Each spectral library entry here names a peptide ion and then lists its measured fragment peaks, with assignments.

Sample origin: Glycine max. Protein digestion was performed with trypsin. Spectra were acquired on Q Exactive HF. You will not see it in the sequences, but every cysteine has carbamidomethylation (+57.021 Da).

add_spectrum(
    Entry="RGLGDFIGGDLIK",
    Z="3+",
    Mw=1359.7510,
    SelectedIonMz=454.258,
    masses=[102.056, 110.072, 115.050, 120.081, 129.102, 130.065, 130.086, 136.076, 147.113, 173.128, 175.119, 183.113, 199.181, 201.123, 229.118, 230.077, 233.164, 260.197, 298.139, 315.166, 343.161, 373.281, 384.234, 410.244, 413.049, 427.279, 428.247, 448.231, 451.265, 456.246, 482.234, 499.262, 545.330, 566.290, 602.350, 618.336, 646.330, 679.377, 708.382, 715.432],
    heights=[3, 6, 3, 60, 10, 6, 7, 6, 13, 8, 7, 3, 3, 21, 3, 14, 4, 13, 3, 17, 21, 4, 3, 3, 2, 5, 4, 3, 4, 4, 5, 100, 3, 4, 40, 8, 37, 7, 5, 3],
    ion=["", "", "internal GG", "imm. F", "y1-H2O", "", "y1-NH3", "", "y1", "", "", "", "", "internal DL-CO", "internal DL", "internal GGD", "", "y2", "", "", "internal GLGD", "y3", "b4", "", "", "", "", "", "", "", "b5-NH3", "b5", "y5", "", "y6", "a6", "b6", "", "", "y7"]
)
Assignment confidence: high, 99%